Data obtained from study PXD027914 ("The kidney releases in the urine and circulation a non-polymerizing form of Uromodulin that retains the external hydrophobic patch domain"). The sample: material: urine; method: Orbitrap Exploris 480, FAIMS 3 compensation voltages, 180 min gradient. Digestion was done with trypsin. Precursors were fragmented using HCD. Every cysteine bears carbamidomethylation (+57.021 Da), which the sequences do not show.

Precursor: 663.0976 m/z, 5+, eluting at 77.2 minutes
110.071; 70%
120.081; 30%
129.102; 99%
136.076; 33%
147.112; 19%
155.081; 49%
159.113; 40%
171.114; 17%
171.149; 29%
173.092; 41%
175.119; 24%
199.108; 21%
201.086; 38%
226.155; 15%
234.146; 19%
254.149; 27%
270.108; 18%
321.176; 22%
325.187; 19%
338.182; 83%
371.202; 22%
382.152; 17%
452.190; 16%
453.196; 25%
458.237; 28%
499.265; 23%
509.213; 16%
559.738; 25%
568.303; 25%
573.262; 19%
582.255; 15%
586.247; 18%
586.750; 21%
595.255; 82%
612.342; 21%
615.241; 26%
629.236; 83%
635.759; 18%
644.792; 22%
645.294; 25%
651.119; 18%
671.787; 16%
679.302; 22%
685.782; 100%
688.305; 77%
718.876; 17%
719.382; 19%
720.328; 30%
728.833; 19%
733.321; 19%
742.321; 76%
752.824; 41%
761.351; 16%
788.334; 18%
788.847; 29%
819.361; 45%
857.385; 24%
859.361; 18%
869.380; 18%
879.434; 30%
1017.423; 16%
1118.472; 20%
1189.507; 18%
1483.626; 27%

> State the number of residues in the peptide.
The peptide is 30 residues long.

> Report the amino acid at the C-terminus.
Lysine, K.

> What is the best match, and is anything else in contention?
TPEDTAEDTCHLIPGVAESVATCHFN(deam)HSSK
Confidence: 98%
Alternatives: none

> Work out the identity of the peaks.
110.071: imm. H
120.081: imm. F
129.102: y1-H2O
147.112: y1
155.081: int PG
171.114: a2
173.092: int TA
199.108: b2
201.086: int AE
234.146: y2
254.149: int PGV
321.176: y3
325.187: int PGVA
458.237: y4
509.213: y8++
559.738: y9++
573.262: y5
586.247: y10-H2O++
586.750: y10-NH3++
595.255: y10++
629.236: b11++
644.792: y11++
645.294: y11++ isotope
679.302: y12-H2O++
685.782: b12++
688.305: y12++
720.328: y6
733.321: b13-H2O++
742.321: b13++
752.824: y13++
788.334: y14++
819.361: b15++
857.385: y7
1017.423: y8
1118.472: y9
1189.507: y10
1483.626: b13

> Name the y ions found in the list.
y1, y2, y3, y4, y5, y6, y7, y8, y9, y10, y11, y12, y13 and y14.